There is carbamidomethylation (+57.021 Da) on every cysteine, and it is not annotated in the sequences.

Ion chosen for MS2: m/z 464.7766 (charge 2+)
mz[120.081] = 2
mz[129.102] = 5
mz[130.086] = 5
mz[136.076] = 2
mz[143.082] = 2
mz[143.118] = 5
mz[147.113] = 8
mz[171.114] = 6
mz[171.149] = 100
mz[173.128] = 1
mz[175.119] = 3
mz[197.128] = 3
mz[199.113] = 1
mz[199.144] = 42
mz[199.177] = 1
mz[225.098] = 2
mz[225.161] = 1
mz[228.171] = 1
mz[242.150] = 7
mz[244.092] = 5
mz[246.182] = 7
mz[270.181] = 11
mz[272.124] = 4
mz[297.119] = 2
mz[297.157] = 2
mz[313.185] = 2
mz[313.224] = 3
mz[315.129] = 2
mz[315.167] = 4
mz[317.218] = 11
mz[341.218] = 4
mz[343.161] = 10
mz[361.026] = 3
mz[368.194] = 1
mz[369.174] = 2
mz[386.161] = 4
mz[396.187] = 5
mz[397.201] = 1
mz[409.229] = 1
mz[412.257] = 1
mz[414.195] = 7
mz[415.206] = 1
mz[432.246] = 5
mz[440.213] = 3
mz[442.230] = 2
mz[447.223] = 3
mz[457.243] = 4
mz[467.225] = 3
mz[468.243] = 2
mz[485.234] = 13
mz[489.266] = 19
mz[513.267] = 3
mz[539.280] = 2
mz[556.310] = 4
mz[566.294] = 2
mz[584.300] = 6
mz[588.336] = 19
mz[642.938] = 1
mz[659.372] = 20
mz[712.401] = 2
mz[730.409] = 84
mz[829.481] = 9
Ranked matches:
1) VVAAVGDAVK: 0.99
PTMs: none; Chemical formula: C41H73N11O13; Calculated mass: 927.5389 Da; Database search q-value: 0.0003; Protein match: Hemoglobin subunit zeta (HBZ, P02008); Residues: 63-72; Residues whose order the peaks leave open: none
Annotated peaks: 147.113 y1 +K | 246.182 y2 +V | 317.218 y3 +A | 432.246 y4 +D | 489.266 y5 +G | 588.336 y6 +V | 659.372 y7 +A | 730.409 y8 +A | 829.481 y9 +V | 199.144 b2 +VV | 270.181 b3 +A | 341.218 b4 +A | 129.102 y1-H2O | 130.086 y1-NH3 | 228.171 y2-H2O | 712.401 y8-H2O | 171.149 a2 | 313.224 a4 | 143.082 int(AA) | 143.118 int(VA-CO) | 171.114 int(VA) | 242.150 int(VAA) | 244.092 int(GDA) | 272.124 int(VGD) | 343.161 int(AVGD)

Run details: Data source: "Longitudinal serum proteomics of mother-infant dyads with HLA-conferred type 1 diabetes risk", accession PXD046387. The sample material stems from Homo sapiens. Serum diluted in 8 M urea, reduced (DTT), alkylated (IAA), trypsin digested, SepPak desalted; 500 ng on EASY-nLC 1200 with 40 cm C18 column, Q Exactive HF, data-dependent top-15 HCD. Sample conditions: material: cord blood serum; clinical group: HLA-conferred type 1 diabetes risk; time: birth. The peptides result from digestion with trypsin. Instrument: Q Exactive HF, HCD.